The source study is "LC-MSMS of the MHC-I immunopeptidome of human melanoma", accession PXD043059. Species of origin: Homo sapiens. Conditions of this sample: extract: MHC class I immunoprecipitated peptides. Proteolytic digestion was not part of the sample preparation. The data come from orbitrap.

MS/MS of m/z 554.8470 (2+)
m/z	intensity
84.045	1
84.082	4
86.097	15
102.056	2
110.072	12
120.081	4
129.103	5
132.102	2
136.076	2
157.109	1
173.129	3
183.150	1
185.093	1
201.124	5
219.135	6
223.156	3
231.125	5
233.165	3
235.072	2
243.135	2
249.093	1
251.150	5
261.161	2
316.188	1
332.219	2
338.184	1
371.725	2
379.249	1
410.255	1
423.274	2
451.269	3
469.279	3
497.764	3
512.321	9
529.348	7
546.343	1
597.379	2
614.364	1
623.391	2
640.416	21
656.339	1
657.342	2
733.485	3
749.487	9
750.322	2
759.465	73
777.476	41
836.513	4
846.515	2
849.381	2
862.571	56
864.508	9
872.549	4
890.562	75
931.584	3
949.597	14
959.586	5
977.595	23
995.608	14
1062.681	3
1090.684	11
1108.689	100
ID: RLLEKHISL
Match confidence: confident, 98%
Modified residues: none | Formula: C50H89N15O13 | Theoretical neutral mass: 1107.6764 Da | Precursor mass error: +2.7 ppm | Bonds covered: 5 of 8 | Protein: Transient receptor potential cation channel subfamily M member 1 (TRPM1, Q7Z4N2) | Neutral mass: 1107.679 Da
Peak labels:
84.045	1	E-H2O immonium
84.082	4	K-NH3 immonium
86.097	15	L/I immonium
102.056	2	E immonium
110.072	12	H immonium
120.081	4	n/a
129.103	5	n/a
132.102	2	y1
136.076	2	n/a
157.109	1	n/a
173.129	3	n/a
183.150	1	n/a
185.093	1	n/a
201.124	5	y2-H2O
219.135	6	y2
223.156	3	int HI-CO
231.125	5	n/a
233.165	3	n/a
235.072	2	n/a
243.135	2	int LE
249.093	1	n/a
251.150	5	int HI
261.161	2	n/a
316.188	1	n/a
332.219	2	y3
338.184	1	int HIS
371.725	2	n/a
379.249	1	int KHI
410.255	1	n/a
423.274	2	n/a
451.269	3	y4-H2O
469.279	3	y4
497.764	3	n/a
512.321	9	b4
529.348	7	n/a
546.343	1	n/a
597.379	2	y5
614.364	1	n/a
623.391	2	b5-NH3
640.416	21	b5
656.339	1	n/a
657.342	2	n/a
733.485	3	n/a
749.487	9	n/a
750.322	2	n/a
759.465	73	b6-H2O
777.476	41	b6
836.513	4	n/a
846.515	2	n/a
849.381	2	n/a
862.571	56	a7
864.508	9	n/a
872.549	4	b7-H2O
890.562	75	b7
931.584	3	n/a
949.597	14	a8
959.586	5	b8-H2O
977.595	23	b8
995.608	14	n/a
1062.681	3	n/a
1090.684	11	n/a
1108.689	100	precursor